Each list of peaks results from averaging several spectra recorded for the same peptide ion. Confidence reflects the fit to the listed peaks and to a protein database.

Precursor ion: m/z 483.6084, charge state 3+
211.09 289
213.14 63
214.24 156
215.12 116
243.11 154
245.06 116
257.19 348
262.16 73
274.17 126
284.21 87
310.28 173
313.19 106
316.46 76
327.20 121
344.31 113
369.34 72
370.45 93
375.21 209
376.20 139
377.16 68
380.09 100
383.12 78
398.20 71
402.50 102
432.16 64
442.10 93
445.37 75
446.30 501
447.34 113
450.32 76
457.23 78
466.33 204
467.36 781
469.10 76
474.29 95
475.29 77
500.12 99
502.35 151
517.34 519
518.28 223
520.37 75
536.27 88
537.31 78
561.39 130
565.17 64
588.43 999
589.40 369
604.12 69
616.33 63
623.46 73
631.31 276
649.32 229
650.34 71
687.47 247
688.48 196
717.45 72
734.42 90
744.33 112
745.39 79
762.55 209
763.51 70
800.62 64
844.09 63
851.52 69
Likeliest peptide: IETGTFLVAAAISR, probability 0.99
Elemental formula: C65H109N17O20
Theoretical neutral mass: 1447.8035 Da
Intensity explained: 48%
Protein: UDP-N-acetylglucosamine 1-carboxyvinyltransferase (murA, P0A749)
Protein positions: 233-246
Species: Escherichia coli
Residues the ladder does not order: I1-E2, T3-F6, S13-R14
Fragment matches:
b(2): 243.11
y(2)-NH3: 245.06
y(2): 262.16
b(3) or y(7)^2+: 344.31
y(3): 375.21
y(4): 446.30
y(4) isotope: 447.34
y(9)^2+ or a(5): 474.29
b(5) or b(10)^2+: 502.35
y(5): 517.34
y(5) isotope: 518.28
y(6): 588.43
y(6) isotope: 589.40
y(12)^2+: 604.12
b(6)-H2O: 631.31
b(6): 649.32
b(6) isotope: 650.34
y(7): 687.47
b(7): 762.55
b(7) isotope: 763.51
y(8): 800.62

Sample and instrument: Sample from Escherichia coli. The peptide ions were fragmented by HCD. Fragment m/z values are accurate only to about 0.5.